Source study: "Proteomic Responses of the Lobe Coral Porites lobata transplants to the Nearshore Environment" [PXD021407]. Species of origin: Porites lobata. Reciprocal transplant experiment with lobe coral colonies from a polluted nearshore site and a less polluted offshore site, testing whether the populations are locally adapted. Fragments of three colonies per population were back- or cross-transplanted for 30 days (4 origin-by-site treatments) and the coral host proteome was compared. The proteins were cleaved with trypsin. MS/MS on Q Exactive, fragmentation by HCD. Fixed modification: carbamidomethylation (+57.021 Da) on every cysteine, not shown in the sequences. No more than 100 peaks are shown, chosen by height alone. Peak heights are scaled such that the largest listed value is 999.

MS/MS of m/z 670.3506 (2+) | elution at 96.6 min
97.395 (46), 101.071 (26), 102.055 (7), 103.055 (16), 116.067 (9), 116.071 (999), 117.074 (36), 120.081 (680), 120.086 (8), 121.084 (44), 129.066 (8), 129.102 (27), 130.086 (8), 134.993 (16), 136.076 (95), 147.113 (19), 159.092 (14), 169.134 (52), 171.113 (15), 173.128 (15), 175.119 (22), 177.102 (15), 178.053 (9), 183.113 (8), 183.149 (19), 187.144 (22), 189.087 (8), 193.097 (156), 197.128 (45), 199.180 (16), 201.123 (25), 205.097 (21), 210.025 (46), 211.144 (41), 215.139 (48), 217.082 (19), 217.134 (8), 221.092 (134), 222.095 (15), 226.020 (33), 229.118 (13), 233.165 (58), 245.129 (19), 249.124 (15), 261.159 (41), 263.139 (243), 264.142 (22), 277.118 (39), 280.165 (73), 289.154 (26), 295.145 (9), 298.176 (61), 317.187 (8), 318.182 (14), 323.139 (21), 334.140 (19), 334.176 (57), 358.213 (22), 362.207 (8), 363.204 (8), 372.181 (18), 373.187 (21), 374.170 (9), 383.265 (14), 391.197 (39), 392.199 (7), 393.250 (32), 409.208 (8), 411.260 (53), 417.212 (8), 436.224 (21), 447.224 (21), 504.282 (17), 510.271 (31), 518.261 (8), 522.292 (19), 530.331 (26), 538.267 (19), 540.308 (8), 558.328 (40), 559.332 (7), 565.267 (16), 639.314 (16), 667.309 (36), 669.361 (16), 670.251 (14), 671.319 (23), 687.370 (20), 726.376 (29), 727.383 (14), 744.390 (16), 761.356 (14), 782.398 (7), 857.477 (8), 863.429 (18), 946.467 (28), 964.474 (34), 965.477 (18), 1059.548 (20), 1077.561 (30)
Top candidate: GYLGFEPVTLFP (0.99)
Mods: none; Formula: C67H94N12O17; Calculated monoisotopic mass: 1338.6860 Da; Matched intensity: 81%; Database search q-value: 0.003; Order not shown by the fragments: G1-Y2, P7-V8
Peak annotations: 102.055 is Imm-E, 116.071 is y(1), 117.074 is y(1) isotope, 120.081 is Imm-F, 121.084 is Imm-F isotope, 136.076 is Imm-Y, 169.134 is int PV-CO, 171.113 is int LG, 173.128 is int VT-CO, 177.102 is int GF-CO, 183.113 is int VT-H2O, 187.144 is int TL-CO, 193.097 is a(2), 197.128 is int PV, 201.123 is int VT, 205.097 is int GF, 215.139 is int TL, 221.092 is b(2), 222.095 is b(2) isotope, 233.165 is int LF-CO, 245.129 is y(2)-H2O, 249.124 is int FE-CO, 261.159 is int LF, 263.139 is y(2), 264.142 is y(2) isotope, 277.118 is int FE, 280.165 is int PVT-H2O, 298.176 is int PVT, 318.182 is int LGF, 334.140 is int GFE, 334.176 is b(3), 358.213 is y(3)-H2O, 362.207 is int TLF, 363.204 is a(4), 373.187 is b(4)-H2O, 374.170 is int FEP, 391.197 is b(4), 392.199 is b(4) isotope, 411.260 is int PVTL, 447.224 is int LGFE, 510.271 is a(5), 538.267 is b(5), 558.328 is y(5)-H2O, 559.332 is y(5)-H2O isotope, 639.314 is a(6), 667.309 is b(6), 863.429 is b(8), 946.467 is b(9)-H2O, 964.474 is b(9), 965.477 is b(9) isotope, 1059.548 is b(10)-H2O, 1077.561 is b(10)